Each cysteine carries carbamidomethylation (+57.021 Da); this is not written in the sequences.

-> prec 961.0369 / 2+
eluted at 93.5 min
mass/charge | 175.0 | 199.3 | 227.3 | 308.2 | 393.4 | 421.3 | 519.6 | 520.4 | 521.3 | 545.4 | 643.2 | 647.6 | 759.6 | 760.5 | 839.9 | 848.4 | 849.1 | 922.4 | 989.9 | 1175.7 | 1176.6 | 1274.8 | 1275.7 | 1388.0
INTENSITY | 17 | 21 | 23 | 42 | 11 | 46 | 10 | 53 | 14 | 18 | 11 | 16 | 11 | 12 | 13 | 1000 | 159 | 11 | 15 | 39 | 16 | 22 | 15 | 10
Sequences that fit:
  LLPPLIVGETEVDEAVAR [99%]
Modifications: none | Share of listed intensity explained: 76% | Bond coverage: 6 of 17 | From protein: Acetylornithine aminotransferase (argD, B7KNA1) | Residues: 363-380 | Neutral mass: 1920.059 Da | Order taken from the database: G8-E11, V12-D13, E14-R18
Labelled peaks:
545.4,y5
759.6,y7
1175.7,y11
1274.8,y12
848.4,y16(2+)
227.3,b2
421.3,b4
647.6,b6
199.3,a2
1176.6,y11 13C
1275.7,y12 13C

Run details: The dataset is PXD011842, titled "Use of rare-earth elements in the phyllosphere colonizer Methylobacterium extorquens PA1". Source species: Methylorubrum extorquens PA1. Sample conditions: strain: PA1; material: bacterial cells. Digestion of the proteins employed trypsin. Spectra were acquired by HCD fragmentation; the instrument was Orbitrap Fusion. Expect fragment mass errors of up to 0.5 m/z.